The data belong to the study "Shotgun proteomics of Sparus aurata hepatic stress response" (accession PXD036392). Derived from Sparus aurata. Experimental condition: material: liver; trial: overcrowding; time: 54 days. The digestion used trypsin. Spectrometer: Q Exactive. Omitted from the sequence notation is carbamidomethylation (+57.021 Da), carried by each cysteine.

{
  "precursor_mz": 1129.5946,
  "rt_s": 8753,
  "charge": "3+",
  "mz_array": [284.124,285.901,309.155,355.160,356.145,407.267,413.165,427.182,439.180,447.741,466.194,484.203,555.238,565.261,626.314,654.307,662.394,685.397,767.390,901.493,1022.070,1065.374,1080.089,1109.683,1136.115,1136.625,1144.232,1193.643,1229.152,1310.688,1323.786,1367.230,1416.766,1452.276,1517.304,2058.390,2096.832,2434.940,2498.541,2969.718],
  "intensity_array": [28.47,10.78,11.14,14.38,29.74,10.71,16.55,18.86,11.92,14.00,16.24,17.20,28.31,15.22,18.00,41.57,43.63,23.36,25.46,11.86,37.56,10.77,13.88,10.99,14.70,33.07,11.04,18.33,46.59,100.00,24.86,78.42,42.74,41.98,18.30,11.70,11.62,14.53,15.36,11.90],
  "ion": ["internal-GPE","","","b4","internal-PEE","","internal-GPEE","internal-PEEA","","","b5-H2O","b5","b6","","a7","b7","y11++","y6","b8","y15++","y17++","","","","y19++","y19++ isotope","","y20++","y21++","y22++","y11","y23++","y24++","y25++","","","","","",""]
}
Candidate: AGPEEAVIYADIDLQYLSDIRQQIPITAQR
Confidence: 90%
PTMs: none | Precursor error: +3.0 ppm | Share of listed intensity explained: 79% | Bonds covered: 12 of 29 | Species: Sparus aurata | Observed mass: 3385.762 Da | Order not shown by the fragments: A1-E4, I12-D13, L14-Q15, Y16-D19, I20-I24, P25-R30